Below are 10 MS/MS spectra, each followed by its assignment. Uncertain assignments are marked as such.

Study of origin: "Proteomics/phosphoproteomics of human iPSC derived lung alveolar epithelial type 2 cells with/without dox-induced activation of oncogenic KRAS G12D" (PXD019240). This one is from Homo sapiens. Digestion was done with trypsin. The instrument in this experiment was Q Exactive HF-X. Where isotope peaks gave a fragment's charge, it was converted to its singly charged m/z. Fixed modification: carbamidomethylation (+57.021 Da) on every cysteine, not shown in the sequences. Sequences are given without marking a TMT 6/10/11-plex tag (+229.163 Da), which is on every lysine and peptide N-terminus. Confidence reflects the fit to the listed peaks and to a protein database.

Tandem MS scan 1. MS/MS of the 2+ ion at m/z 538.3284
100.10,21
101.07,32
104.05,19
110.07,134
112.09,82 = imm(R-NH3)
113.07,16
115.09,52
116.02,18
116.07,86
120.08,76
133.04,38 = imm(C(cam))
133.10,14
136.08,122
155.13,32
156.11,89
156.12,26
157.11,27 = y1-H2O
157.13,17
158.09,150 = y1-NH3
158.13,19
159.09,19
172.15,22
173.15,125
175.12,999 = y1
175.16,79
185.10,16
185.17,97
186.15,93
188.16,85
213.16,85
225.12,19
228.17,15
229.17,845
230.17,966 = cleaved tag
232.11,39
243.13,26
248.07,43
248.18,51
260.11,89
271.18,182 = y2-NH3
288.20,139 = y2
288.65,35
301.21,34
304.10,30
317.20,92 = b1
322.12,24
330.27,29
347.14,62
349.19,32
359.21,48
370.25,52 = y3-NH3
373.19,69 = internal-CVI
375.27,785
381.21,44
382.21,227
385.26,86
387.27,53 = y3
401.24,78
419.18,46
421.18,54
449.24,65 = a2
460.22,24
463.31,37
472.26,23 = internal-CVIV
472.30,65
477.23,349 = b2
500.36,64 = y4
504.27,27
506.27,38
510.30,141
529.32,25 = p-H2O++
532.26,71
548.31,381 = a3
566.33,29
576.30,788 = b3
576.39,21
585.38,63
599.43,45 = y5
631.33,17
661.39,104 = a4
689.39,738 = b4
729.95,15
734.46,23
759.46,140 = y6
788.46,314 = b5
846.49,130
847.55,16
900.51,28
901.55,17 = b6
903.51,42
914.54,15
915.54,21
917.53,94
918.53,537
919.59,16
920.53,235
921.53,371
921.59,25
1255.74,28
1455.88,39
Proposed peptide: SCVIVIR (55%); SCVIVLR (30%)
The I/L forms fit the peaks equally well.

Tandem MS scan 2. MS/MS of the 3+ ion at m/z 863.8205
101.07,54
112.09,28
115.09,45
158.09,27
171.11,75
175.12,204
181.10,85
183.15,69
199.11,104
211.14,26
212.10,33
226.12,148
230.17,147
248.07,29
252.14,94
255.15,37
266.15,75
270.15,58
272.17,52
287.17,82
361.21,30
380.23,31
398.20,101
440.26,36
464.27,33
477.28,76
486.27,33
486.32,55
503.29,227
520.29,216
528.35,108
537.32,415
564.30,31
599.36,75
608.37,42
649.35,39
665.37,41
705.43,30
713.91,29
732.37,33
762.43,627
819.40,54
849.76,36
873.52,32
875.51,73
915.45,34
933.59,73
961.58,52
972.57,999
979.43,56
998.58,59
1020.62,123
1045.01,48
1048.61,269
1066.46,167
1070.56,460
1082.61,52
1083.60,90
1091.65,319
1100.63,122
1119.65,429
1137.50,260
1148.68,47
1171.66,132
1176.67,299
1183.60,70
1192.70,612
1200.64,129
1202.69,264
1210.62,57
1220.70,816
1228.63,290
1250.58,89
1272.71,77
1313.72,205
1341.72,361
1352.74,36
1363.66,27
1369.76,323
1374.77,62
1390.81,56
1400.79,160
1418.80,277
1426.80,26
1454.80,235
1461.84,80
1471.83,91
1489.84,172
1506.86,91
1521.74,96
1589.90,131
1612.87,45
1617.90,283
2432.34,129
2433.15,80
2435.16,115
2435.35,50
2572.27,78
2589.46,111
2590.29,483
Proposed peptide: unassigned

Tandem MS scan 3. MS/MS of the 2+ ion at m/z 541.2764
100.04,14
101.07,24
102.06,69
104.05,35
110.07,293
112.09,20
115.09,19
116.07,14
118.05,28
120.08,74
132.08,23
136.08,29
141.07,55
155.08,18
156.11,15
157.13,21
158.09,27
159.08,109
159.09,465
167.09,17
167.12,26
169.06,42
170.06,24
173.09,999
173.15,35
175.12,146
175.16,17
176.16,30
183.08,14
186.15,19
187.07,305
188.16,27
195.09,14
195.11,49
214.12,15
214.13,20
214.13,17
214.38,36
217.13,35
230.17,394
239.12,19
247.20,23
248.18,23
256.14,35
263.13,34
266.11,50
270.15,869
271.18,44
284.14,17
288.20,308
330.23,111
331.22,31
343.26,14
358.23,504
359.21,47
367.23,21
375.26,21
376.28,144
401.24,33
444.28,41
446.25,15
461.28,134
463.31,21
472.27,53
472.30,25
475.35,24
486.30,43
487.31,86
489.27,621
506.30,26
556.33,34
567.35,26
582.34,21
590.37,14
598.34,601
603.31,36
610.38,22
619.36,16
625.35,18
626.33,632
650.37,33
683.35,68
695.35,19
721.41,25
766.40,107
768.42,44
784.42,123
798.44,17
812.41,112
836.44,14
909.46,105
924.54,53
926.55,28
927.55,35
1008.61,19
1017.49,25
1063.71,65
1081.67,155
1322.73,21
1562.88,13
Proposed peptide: unidentified

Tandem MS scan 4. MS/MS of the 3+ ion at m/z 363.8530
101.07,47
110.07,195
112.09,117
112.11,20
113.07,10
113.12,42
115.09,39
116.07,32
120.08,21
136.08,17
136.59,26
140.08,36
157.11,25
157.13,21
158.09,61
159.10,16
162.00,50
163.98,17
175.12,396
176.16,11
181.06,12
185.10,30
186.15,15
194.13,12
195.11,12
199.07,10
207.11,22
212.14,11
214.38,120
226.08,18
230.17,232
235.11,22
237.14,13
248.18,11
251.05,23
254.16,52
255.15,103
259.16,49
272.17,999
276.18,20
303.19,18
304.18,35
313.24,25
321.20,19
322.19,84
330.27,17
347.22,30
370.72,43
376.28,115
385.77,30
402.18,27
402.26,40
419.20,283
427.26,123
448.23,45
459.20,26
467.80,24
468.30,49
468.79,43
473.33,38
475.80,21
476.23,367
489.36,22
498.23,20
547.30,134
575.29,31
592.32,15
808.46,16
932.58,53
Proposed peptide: none found

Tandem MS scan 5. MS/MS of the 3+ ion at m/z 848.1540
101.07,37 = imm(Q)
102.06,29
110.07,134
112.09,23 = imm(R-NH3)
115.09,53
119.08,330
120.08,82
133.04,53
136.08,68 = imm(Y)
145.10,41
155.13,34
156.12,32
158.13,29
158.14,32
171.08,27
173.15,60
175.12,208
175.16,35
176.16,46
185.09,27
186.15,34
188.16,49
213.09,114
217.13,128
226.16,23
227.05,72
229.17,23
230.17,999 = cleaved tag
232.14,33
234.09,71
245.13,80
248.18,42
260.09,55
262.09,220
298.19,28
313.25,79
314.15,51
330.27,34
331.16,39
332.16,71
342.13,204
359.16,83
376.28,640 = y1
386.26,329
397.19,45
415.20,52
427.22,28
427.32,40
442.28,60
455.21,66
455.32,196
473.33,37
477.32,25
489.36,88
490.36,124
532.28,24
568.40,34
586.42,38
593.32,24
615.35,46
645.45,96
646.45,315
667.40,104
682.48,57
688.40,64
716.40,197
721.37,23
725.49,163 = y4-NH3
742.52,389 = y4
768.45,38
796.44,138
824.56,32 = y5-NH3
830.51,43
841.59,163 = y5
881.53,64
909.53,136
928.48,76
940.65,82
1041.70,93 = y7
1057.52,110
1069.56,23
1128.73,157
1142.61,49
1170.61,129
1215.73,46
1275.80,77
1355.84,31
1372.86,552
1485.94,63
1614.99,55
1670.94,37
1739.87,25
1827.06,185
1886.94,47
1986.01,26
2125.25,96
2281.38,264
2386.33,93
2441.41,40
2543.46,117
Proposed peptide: VTGVTNYVM(ox)QYVTVPLRK (70%)

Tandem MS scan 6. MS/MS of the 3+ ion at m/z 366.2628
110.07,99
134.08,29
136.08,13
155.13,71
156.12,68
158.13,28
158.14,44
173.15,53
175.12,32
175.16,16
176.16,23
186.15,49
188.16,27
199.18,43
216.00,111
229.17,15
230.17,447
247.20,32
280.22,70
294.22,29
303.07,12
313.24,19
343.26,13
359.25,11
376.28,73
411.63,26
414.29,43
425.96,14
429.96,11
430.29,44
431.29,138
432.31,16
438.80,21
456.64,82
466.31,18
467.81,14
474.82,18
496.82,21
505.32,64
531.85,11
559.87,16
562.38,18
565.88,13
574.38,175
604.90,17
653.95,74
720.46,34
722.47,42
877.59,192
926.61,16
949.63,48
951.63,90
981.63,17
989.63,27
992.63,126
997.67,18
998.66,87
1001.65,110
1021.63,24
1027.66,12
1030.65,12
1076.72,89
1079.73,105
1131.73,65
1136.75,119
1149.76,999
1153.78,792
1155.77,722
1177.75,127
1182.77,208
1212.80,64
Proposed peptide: none found

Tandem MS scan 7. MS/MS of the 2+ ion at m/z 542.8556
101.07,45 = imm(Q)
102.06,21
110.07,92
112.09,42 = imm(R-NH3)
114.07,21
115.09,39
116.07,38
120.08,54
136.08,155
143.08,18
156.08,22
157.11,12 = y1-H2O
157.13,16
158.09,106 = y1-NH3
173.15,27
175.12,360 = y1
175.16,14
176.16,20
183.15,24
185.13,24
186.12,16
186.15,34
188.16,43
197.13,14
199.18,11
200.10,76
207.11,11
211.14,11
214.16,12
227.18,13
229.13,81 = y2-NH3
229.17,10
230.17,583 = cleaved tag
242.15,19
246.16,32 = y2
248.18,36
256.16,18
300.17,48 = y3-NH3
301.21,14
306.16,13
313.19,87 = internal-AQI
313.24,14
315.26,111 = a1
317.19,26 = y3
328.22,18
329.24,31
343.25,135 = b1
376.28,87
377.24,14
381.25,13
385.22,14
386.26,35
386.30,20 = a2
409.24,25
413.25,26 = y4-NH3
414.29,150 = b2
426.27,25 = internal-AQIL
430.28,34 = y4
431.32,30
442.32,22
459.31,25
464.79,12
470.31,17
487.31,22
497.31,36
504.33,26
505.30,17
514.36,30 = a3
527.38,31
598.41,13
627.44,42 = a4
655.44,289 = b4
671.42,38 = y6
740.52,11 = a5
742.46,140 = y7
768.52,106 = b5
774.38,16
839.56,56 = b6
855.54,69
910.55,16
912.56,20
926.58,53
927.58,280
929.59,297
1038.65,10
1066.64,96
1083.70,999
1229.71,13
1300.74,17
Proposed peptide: LAQILAAR (80%)

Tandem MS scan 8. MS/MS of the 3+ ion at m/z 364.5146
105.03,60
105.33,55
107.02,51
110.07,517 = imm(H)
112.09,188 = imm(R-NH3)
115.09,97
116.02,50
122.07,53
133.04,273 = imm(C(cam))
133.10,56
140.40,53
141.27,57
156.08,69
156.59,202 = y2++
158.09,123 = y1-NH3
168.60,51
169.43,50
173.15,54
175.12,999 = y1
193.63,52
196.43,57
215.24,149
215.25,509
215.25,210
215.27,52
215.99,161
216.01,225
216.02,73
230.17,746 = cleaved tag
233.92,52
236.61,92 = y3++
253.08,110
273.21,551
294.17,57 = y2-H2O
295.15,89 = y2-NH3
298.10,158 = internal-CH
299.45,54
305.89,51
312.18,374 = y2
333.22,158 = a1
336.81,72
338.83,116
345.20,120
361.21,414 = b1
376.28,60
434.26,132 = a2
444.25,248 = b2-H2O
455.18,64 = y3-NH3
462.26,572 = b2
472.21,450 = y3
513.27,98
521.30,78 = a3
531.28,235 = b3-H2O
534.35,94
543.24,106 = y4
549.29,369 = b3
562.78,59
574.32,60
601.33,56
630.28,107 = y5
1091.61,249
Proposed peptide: MTSACHR (90%)
Mods: only the fixed ones
Molecular formula: C40[13C]4H75N14[15N]O13S2

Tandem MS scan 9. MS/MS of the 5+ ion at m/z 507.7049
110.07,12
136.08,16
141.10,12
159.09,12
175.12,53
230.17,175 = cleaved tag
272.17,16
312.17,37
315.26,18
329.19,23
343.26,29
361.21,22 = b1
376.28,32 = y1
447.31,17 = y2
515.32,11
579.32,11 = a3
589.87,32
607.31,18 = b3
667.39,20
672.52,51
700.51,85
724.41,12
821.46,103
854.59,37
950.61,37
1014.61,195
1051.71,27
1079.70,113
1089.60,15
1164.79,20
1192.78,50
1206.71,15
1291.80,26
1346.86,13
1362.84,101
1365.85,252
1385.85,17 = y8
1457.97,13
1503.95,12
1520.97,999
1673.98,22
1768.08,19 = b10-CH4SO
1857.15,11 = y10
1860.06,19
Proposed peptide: MM(ox)VANKPDKIQQAK (80%); M(ox)MVANKPDKIQQAK (10%)
The site of the modification is ambiguous.

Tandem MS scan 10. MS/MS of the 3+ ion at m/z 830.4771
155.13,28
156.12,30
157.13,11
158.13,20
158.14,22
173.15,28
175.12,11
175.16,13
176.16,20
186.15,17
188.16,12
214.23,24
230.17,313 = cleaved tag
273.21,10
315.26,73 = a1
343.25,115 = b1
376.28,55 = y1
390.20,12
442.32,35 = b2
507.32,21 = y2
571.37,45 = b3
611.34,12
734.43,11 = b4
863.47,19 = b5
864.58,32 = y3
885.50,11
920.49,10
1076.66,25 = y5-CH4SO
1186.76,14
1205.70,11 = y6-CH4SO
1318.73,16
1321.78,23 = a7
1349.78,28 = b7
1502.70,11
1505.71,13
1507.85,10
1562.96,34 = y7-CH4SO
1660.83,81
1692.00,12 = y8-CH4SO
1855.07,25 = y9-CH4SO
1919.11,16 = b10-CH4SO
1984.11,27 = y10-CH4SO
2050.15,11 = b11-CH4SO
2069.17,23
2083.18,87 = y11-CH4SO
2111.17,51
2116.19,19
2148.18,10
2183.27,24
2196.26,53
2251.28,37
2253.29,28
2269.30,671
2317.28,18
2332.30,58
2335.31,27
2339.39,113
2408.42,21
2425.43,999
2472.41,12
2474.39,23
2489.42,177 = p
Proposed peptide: IVEYEKEM(ox)EKMK (90%)
Mods: oxidation on M8
Molecular formula: C100[13C]16H193N19[15N]4O31S2